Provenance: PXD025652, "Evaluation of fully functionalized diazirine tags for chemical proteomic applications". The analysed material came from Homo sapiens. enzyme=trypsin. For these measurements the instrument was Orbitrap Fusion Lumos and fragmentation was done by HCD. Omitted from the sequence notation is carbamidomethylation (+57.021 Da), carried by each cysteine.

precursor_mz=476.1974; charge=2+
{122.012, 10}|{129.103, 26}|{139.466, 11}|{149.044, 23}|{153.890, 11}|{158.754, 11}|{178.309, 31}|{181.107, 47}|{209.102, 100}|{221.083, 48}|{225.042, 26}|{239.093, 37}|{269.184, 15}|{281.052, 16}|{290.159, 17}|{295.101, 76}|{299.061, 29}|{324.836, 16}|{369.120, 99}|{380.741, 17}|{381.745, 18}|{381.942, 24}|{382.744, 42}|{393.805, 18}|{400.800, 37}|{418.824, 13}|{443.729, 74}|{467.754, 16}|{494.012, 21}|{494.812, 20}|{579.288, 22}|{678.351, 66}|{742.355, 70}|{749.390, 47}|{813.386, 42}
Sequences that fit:
1. CPDGEVM(+15.99)K | about even, 60%
Marked peaks: 129.10 [y1-H2O], 579.29 [y5]